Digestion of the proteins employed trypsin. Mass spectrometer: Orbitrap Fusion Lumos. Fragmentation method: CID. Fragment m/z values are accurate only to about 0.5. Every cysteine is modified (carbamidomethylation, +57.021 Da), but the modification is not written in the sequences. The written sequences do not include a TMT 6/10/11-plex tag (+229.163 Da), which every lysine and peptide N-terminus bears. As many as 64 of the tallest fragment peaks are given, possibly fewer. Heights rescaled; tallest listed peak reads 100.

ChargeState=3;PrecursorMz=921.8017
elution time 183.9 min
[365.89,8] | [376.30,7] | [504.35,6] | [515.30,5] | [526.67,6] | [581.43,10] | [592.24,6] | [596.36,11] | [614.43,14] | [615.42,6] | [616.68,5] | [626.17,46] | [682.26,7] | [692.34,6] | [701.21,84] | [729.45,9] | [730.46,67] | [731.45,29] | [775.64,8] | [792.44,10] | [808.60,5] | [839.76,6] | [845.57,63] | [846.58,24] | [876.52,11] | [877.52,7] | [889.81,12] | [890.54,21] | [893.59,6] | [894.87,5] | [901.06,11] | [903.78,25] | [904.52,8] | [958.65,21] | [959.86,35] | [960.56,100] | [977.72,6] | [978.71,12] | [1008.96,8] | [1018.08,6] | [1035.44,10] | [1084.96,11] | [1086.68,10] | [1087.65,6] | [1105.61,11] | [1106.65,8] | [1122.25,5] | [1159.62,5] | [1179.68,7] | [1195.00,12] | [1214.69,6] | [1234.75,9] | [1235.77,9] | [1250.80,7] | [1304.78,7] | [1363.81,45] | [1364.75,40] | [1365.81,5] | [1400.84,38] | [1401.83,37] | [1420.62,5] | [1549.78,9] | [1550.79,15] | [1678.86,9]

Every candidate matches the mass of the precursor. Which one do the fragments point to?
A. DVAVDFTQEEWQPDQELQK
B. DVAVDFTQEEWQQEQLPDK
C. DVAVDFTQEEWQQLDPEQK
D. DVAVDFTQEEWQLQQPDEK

Result: C, DVAVDFTQEEWQQLDPEQK. Count the b and y ions that match: 17 for A, 17 for B, 21 for C and 17 for D.

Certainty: 99%
Annotation:
- 376.30: y1
- 504.35: y2
- 730.46: y4
- 365.89: y4²⁺
- 845.57: y5
- 958.65: y6
- 1086.68: y7
- 1214.69: y8
- 1400.84: y9
- 701.21: y9²⁺
- 515.30: b3
- 614.43: b4
- 729.45: b5
- 876.52: b6
- 977.72: b7
- 1105.61: b8
- 1234.75: b9
- 1363.81: b10
- 682.26: b10²⁺
- 1549.78: b11
- 775.64: b11²⁺
- 839.76: b12²⁺
- 903.78: b13²⁺
- 959.86: b14²⁺
- 1195.00: b18²⁺
- 596.36: b4-H2O
- 731.45: y4 iso1
- 846.58: y5 iso1
- 877.52: b6 iso1
- 1106.65: b8 iso1
- 1364.75: b10 iso1
- 1401.83: y9 iso1